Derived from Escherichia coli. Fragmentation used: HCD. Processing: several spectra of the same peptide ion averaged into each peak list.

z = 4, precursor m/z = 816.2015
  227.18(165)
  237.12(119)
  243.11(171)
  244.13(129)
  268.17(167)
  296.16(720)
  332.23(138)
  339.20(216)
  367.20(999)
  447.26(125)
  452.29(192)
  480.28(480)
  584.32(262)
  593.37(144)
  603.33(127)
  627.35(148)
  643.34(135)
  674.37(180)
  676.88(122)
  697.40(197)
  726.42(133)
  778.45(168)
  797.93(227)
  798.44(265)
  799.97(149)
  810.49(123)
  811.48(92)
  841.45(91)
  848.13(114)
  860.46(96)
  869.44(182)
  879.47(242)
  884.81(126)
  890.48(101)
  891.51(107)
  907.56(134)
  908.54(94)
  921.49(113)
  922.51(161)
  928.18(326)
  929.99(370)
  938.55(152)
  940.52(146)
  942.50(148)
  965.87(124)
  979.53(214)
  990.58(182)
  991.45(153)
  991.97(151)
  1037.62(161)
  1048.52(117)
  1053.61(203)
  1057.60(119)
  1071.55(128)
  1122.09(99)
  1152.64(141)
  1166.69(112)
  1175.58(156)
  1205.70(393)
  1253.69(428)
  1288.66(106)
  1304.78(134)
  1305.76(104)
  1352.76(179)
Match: Q(-17.03)ALAILQGLKADVVTYNQVTDVQILHDKGK
Certainty: confident, 99%
Molecular formula: C146H241N39O45 | Monoisotopic mass: 3260.7769 Da | Order taken from the database: Q1-L3, Q7-G8, L9-K10, A11-D12, N17-Q18, K28-K30
Explained peaks: b4 (367.20), b3 (296.16), b5 (480.28), y11 (1253.69), b12 (1205.70), y16 2+ (929.99), y25 3+ (928.18), y14 2+ iso1 (798.44), y5 (584.32), y15 2+ (879.47), y14 2+ (797.93), a4 (339.20), y17 2+ (979.53), y6 (697.40), a5 (452.29), y12 (1352.76), int NQ (243.11), b8 (778.45), a3 (268.17), int IL (227.18), y9 (1037.62), y8 (938.55), y11 2+ (627.35), b6 (593.37), y10 (1152.64), y3 (332.23), b13 (1304.78), int DK (244.13), y4 (447.26), y26 3+ (965.87), y7 (810.49), y12 2+ (676.88), b13 iso1 (1305.76), y24 3+ (890.48), y20 2+ (1122.09)